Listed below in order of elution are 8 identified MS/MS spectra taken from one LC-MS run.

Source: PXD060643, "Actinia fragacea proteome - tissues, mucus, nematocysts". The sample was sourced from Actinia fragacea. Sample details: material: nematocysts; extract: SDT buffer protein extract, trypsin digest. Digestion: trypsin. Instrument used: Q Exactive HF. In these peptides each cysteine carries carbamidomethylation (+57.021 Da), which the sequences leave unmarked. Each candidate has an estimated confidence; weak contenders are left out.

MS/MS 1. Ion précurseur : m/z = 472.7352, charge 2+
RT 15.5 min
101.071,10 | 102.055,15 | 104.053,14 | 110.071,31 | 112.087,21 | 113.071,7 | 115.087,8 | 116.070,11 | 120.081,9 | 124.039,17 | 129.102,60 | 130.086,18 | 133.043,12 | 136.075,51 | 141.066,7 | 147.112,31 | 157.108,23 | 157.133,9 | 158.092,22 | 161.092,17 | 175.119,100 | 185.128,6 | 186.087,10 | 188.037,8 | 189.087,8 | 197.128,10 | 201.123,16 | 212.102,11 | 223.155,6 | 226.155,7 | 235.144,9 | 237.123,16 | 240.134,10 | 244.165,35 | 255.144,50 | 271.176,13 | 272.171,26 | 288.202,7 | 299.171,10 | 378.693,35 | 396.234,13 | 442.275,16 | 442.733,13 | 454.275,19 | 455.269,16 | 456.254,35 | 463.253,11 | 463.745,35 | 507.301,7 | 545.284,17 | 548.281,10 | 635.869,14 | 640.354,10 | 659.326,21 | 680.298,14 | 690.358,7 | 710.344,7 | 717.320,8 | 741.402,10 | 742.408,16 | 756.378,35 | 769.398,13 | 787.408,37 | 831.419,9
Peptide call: TSPNCIPR 0.99
Monoisotopic mass: 943.4546 Da
Precursor mass error: +1.4 ppm
Matched peaks:
175.119  y1 +R
272.171  y2 +P
545.284  y4 +CI
659.326  y5 +N
756.378  y6 +P
378.693  y6 2+
189.087  b2 +TS
157.108  y1-H2O
158.092  y1-NH3
255.144  y2-NH3
161.092  a2
112.087  imm. R-NH3
133.043  imm. C(cam)

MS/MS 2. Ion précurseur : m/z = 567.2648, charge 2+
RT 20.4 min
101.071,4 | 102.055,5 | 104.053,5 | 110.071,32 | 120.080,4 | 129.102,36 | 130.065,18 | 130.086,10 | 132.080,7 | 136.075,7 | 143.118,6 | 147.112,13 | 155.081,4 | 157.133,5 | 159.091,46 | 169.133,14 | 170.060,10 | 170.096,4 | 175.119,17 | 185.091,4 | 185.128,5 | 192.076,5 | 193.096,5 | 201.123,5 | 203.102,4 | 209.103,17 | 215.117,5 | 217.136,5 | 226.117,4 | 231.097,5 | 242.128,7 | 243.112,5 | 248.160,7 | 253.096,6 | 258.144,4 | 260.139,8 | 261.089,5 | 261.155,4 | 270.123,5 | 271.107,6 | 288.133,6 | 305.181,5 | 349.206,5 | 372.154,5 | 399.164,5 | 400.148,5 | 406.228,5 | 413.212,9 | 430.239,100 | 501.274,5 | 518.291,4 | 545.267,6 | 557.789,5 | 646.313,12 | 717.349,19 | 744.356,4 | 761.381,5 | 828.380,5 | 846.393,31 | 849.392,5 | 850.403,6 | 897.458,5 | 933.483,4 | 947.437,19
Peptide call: WTEATDPSAR 0.99
Monoisotopic mass: 1132.5149 Da
Precursor mass error: +0.1 ppm
Matched peaks:
175.119  y1 +R
430.239  y4 +PSA
545.267  y5 +D
646.313  y6 +T
717.349  y7 +A
846.393  y8 +E
947.437  y9 +T
288.133  b2 +WT
413.212  y4-NH3
828.380  y8-H2O
270.123  b2-H2O
399.164  b3-H2O
260.139  a2
185.091  internal PS
203.102  internal TE-CO
231.097  internal TE
102.055  imm. E
159.091  imm. W

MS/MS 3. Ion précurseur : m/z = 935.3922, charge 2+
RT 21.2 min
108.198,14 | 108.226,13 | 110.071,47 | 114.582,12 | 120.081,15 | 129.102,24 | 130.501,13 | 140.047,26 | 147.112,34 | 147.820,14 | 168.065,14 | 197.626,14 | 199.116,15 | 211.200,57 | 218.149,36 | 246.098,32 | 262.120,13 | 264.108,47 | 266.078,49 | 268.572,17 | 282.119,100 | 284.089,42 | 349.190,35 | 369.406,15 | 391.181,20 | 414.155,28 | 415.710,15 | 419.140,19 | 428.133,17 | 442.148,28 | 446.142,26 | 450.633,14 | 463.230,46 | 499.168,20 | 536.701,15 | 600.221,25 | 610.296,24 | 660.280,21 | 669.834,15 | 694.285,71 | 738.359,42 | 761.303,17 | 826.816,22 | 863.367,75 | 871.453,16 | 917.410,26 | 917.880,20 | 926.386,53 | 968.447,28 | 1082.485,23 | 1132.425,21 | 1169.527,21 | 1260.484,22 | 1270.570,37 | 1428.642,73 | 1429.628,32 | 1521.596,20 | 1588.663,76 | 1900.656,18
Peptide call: GSHCGTTSNTEGAFNMAK 0.99
Monoisotopic mass: 1868.7781 Da
Precursor mass error: -4.4 ppm
Matched peaks:
147.112  y1 +K
218.149  y2 +A
349.190  y3 +M
463.230  y4 +N
610.296  y5 +F
738.359  y7 +GA
968.447  y9 +TE
1082.485  y10 +N
1169.527  y11 +S
1270.570  y12 +T
1428.642  y14 +GT
1588.663  y15 +C
863.367  y16 2+ +H
282.119  b3 +GSH
442.148  b4 +C
499.168  b5 +G
600.221  b6 +T
1132.425  b11
1260.484  b13 +GA
1521.596  b15 +FN
761.303  b15 2+
826.816  b16 2+ +M
129.102  y1-H2O
264.108  b3-H2O
414.155  a4
926.386  parent-H2O 2+
262.120  internal FN
110.071  imm. H
120.081  imm. F

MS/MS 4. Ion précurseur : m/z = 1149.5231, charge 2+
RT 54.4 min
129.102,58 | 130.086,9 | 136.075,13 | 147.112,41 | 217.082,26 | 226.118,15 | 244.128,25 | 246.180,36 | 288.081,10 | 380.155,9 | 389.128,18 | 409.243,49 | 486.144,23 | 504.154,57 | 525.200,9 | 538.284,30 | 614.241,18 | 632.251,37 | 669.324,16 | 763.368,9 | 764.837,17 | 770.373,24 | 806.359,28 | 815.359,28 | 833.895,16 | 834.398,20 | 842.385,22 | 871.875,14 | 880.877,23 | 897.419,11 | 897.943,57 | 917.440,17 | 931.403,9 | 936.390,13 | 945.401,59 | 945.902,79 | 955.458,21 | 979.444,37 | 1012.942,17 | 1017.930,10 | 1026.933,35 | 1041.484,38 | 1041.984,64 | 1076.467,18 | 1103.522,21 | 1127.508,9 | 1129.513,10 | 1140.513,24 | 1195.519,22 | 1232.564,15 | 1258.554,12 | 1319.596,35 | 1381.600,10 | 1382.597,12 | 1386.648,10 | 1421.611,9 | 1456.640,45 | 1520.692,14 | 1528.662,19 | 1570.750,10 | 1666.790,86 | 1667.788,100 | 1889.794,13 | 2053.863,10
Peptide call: TDGDDKPIHSEWFTMEYVK 0.99
Monoisotopic mass: 2297.0310 Da
Precursor mass error: +0.3 ppm
Matched peaks:
147.112  y1 +K
246.180  y2 +V
409.243  y3 +Y
538.284  y4 +E
669.324  y5 +M
770.373  y6 +T
917.440  y7 +F
1103.522  y8 +W
1232.564  y9 +E
1319.596  y10 +S
1456.640  y11 +H
1666.790  y13 +PI
833.895  y13 2+
897.943  y14 2+ +K
955.458  y15 2+ +D
1041.484  y17 2+ +GD
217.082  b2 +TD
389.128  b4 +GD
504.154  b5 +D
632.251  b6 +K
842.385  b8 +PI
979.444  b9 +H
1195.519  b11 +SE
1381.600  b12 +W
1528.662  b13 +F
764.837  b13 2+
815.359  b14 2+ +T
880.877  b15 2+ +M
1889.794  b16 +E
945.401  b16 2+
1026.933  b17 2+ +Y
1076.467  b18 2+ +V
129.102  y1-H2O
130.086  y1-NH3
486.144  b5-H2O
614.241  b6-H2O
806.359  b14-H2O 2+
871.875  b15-H2O 2+
936.390  b16-H2O 2+
1017.930  b17-H2O 2+
1140.513  parent-H2O 2+
244.128  internal DK
288.081  internal DGD
525.200  internal TMEY
136.075  imm. Y
834.398  y13 2+ iso1
945.902  b16 2+ iso1
1041.984  y17 2+ iso1
1382.597  b12 iso1
1667.788  y13 iso1

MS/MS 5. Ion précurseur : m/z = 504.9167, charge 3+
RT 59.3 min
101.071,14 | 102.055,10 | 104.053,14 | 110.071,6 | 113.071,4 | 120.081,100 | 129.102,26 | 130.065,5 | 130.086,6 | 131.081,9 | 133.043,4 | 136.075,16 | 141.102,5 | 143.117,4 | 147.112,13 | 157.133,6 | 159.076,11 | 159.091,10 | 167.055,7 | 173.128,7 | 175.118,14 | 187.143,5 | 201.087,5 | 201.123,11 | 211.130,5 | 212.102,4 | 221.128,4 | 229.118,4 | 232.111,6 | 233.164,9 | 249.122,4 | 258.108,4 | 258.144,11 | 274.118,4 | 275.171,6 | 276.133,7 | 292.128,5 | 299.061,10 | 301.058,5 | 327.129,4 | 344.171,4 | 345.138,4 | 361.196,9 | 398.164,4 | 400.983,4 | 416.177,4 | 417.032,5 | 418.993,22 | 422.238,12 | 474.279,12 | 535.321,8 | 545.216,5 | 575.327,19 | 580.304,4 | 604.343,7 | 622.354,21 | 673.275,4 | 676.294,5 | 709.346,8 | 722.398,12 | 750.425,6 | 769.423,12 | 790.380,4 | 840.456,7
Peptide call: ASADAEQAFSLFQK 0.99
Monoisotopic mass: 1511.7256 Da
Precursor mass error: +1.7 ppm
Matched peaks:
147.112  y1 +K
275.171  y2 +Q
422.238  y3 +F
535.321  y4 +L
622.354  y5 +S
769.423  y6 +F
840.456  y7 +A
159.076  b2 +AS
345.138  b4 +AD
416.177  b5 +A
545.216  b6 +E
673.275  b7 +Q
129.102  y1-H2O
130.086  y1-NH3
258.144  y2-NH3
604.343  y5-H2O
212.102  b3-H2O
327.129  b4-H2O
398.164  b5-H2O
131.081  a2
173.128  internal SL-CO
201.087  internal AE
201.123  internal SL
258.108  internal EQ
276.133  internal FQ
101.071  imm. Q
102.055  imm. E
120.081  imm. F

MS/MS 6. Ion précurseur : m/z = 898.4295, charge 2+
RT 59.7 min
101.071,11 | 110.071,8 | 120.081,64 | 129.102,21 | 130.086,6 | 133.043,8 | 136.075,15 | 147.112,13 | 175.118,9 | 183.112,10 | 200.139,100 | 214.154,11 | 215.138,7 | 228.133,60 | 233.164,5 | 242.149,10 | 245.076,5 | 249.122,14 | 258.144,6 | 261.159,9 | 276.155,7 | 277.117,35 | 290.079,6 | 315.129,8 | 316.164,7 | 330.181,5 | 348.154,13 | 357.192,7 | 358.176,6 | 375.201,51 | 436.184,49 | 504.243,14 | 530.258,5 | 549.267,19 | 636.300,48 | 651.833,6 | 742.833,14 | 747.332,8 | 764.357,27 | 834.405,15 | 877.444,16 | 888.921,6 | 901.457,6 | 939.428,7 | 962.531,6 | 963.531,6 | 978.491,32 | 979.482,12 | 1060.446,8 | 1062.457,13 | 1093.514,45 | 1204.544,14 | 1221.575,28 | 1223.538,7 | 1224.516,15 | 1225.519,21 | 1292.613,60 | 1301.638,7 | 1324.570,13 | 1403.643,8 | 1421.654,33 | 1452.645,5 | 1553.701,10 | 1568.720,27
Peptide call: NLFEAQDTLQSICEK 0.99
Monoisotopic mass: 1794.8458 Da
Precursor mass error: -0.8 ppm
Matched peaks:
147.112  y1 +K
276.155  y2 +E
436.184  y3 +C
549.267  y4 +I
636.300  y5 +S
764.357  y6 +Q
877.444  y7 +L
978.491  y8 +T
1093.514  y9 +D
1221.575  y10 +Q
1292.613  y11 +A
1421.654  y12 +E
1568.720  y13 +F
228.133  b2 +NL
375.201  b3 +F
504.243  b4 +E
129.102  y1-H2O
130.086  y1-NH3
258.144  y2-H2O
747.332  y6-NH3
1204.544  y10-NH3
1403.643  y12-H2O
357.192  b3-H2O
358.176  b3-NH3
200.139  a2
214.154  internal LQ-CO
215.138  internal TL
233.164  internal LF-CO
242.149  internal LQ
249.122  internal FE-CO
261.159  internal LF
277.117  internal FE
290.079  internal CE
315.129  internal AQD
348.154  internal FEA
101.071  imm. Q
120.081  imm. F
133.043  imm. C(cam)

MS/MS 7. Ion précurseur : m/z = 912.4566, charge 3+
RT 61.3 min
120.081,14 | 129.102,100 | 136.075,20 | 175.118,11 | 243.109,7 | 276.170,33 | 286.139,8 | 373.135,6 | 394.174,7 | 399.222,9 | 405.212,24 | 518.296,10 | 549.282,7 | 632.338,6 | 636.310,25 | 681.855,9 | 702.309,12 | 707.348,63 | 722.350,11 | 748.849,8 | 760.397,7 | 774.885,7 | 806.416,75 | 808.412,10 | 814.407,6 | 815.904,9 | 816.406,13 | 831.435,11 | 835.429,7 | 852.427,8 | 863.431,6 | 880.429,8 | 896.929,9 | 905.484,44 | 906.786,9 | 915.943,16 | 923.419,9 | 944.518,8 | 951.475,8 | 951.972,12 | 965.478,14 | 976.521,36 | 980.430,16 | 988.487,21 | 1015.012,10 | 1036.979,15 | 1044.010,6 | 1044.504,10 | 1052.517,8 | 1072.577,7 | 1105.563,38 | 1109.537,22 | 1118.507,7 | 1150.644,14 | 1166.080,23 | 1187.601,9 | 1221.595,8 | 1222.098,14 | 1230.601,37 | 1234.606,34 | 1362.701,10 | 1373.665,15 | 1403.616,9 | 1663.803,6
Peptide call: FKELNQALQDADKEEAVVASCTLR 0.99
Monoisotopic mass: 2734.3596 Da
Precursor mass error: -4.2 ppm
Matched peaks:
175.118  y1 +R
549.282  y4 +CTL
636.310  y5 +S
707.348  y6 +A
806.416  y7 +V
905.484  y8 +V
976.521  y9 +A
1105.563  y10 +E
1234.606  y11 +E
1362.701  y12 +K
681.855  y12 2+
774.885  y14 2+ +AD
1663.803  y15 +D
988.487  y18 2+ +ALQ
1052.517  y19 2+ +Q
1109.537  y20 2+ +N
1166.080  y21 2+ +L
1230.601  y22 2+ +E
863.431  y23 3+ +K
276.170  b2 +FK
405.212  b3 +E
518.296  b4 +L
632.338  b5 +N
760.397  b6 +Q
831.435  b7 +A
944.518  b8 +L
1072.577  b9 +Q
1187.601  b10 +D
1373.665  b12 +AD
815.904  b14 2+ +KE
880.429  b15 2+ +E
915.943  b16 2+ +A
965.478  b17 2+ +V
1015.012  b18 2+ +V
1044.010  y19-NH3 2+
1221.595  y22-H2O 2+
1222.098  y22-NH3 2+
814.407  b7-NH3
906.786  parent-NH3 3+
243.109  internal NQ
399.222  internal EAVV
120.081  imm. F
816.406  b14 2+ iso1
1044.504  y19-NH3 2+ iso1

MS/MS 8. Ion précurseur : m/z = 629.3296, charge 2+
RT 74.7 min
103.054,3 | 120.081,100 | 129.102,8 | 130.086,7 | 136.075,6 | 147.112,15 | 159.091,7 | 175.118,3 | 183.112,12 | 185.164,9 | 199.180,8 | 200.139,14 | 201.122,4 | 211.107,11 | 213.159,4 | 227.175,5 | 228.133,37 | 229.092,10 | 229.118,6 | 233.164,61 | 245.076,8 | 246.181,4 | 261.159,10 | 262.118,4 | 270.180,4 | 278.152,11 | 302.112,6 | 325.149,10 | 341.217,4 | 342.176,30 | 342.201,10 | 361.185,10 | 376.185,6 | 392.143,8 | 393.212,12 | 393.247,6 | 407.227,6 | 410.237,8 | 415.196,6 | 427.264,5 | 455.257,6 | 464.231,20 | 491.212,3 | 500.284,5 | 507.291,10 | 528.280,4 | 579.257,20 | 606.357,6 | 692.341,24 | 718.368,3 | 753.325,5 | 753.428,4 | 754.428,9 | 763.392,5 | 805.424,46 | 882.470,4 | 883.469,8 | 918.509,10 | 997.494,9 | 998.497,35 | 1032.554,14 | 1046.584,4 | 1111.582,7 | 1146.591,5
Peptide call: FLDEFVNFVK 0.99
Monoisotopic mass: 1256.6441 Da
Precursor mass error: +0.4 ppm
Matched peaks:
147.112  y1 +K
246.181  y2 +V
393.247  y3 +F
507.291  y4 +N
606.357  y5 +V
753.428  y6 +F
882.470  y7 +E
997.494  y8 +D
261.159  b2 +FL
376.185  b3 +D
129.102  y1-H2O
130.086  y1-NH3
233.164  a2
361.185  internal FVN
392.143  internal DEF
491.212  internal DEFV
120.081  imm. F